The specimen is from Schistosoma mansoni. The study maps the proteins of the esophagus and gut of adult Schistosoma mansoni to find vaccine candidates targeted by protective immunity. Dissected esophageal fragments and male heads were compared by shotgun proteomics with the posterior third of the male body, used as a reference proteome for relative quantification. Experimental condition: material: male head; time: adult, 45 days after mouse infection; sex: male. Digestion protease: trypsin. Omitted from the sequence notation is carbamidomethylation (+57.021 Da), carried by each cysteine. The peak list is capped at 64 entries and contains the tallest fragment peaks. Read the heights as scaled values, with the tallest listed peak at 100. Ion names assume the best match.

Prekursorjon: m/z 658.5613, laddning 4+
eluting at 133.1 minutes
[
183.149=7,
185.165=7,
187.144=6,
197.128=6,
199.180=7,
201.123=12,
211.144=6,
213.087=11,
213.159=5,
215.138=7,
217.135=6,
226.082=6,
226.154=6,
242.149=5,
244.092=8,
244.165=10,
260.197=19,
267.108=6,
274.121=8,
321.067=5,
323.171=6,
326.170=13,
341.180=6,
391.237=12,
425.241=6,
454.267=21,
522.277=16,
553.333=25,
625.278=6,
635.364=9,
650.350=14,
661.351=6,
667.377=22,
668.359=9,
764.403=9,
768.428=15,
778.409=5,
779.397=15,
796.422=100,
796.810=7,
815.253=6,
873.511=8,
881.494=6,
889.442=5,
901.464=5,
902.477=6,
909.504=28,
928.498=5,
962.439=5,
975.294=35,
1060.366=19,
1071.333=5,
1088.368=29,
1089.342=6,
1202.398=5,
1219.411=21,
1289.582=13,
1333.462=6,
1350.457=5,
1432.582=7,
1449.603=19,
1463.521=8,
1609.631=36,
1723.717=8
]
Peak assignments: 260.197 = y2, 391.237 = y3, 522.277 = y4, 635.364 = y5, 764.403 = y6, 901.464 = y7, 1289.582 = y10, 1449.603 = y11, 1609.631 = y12, 226.154 = b2, 341.180 = b3, 454.267 = b4, 553.333 = b5, 667.377 = b6, 796.422 = b7, 909.504 = b8, 1432.582 = y11-NH3, 796.810 = y12-NH3 2+, 323.171 = b3-H2O, 650.350 = b6-NH3, 778.409 = b7-H2O, 779.397 = b7-NH3, 768.428 = a7, 185.165 = int(IV-CO), 213.087 = int(PD), 213.159 = int(IV), 226.082 = int(NE-H2O), 244.092 = int(NE), 267.108 = int(HE), 274.121 = int(IC), 321.067 = int(CC), 326.170 = int(PDI), 425.241 = int(PDIV)
Possible peptides:
1) KPDIVNEIICCCNNHEIMMLK (very high, 99%)
Modified residues: only the fixed ones
Chemical formula: C109H183N31O34S5
Precursor error: +0.5 ppm
Intensity explained: 64%
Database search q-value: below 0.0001
Precursor neutral mass: 2630.216 Da